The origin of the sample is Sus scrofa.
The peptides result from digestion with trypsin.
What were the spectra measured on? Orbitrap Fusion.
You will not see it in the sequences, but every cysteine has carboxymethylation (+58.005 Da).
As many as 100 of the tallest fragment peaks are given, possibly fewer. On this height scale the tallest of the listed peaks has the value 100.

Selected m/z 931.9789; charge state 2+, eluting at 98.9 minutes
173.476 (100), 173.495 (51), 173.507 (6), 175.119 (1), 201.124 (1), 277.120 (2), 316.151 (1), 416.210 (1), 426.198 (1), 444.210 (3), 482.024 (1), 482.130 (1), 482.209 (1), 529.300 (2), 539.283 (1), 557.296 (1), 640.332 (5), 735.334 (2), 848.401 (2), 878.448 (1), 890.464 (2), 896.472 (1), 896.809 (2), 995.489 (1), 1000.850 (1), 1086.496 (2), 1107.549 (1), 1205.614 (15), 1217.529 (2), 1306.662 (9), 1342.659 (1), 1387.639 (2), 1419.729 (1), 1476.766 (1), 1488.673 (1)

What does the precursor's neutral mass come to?
The value is 1861.943 Da, the product of (m/z − 1.00728) and 2.

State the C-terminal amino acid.
Arginine, symbol R.

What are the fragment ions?
175.119	y1
735.334	y6
848.401	y7
995.489	y8
1205.614	y10
1306.662	y11
1419.729	y12
1476.766	y13
201.124	b2
316.151	b3
444.210	b5
557.296	b6
426.198	b5-H2O
539.283	b6-H2O
640.332	b7-H2O
529.300	a6

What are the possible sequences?
- LSDAGITPLFLTSQEDR	99%

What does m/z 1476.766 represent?
m/z 1476.766: y13, the last 13 residues (GITPLFLTSQEDR), charge 1+.